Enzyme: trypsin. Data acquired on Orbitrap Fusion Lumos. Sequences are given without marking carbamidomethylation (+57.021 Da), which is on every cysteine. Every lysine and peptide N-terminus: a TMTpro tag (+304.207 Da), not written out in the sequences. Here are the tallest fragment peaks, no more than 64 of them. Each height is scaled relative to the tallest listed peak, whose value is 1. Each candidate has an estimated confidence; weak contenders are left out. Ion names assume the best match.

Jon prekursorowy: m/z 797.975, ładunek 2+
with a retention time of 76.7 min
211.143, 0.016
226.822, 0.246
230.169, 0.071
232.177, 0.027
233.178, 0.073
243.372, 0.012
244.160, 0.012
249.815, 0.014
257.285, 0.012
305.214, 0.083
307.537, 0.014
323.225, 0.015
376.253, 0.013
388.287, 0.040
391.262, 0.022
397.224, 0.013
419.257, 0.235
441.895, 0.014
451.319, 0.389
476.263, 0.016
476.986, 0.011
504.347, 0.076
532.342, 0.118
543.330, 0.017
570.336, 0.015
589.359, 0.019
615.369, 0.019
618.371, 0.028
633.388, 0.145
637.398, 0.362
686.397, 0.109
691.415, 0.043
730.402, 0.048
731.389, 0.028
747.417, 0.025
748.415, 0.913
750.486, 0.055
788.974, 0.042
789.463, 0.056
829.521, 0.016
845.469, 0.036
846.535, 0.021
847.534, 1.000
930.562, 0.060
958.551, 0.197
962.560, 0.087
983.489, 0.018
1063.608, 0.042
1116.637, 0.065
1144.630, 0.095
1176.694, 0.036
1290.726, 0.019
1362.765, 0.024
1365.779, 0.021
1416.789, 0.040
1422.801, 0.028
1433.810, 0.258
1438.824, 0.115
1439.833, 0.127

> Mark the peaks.
847.534: y4, 748.415: b4, 451.319: y1, 637.398: y2, 419.257: b1, 958.551: b6, 633.388: b3, 532.342: b2, 1144.630: b7, 962.560: y5, 305.214: cleaved tag, 504.347: a2, 1116.637: a7, 930.562: a6, 789.463: precursor-NH3^2+, 750.486: y3, 730.402: b4-H2O, 788.974: precursor-H2O^2+, 1063.608: y6, 1176.694: y7, 845.469: b5, 731.389: b4-NH3, 391.262: a1, 211.143: internal PL, 829.521: y4-H2O, 397.224: internal PLW

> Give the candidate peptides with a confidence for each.
NLTDPLWK
Chance of being right: 0.99

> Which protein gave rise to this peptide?
Hydroxymethylbilane synthase (hemC, Q6MHU0), residues 45 to 52.

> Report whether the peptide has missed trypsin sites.
No missed sites.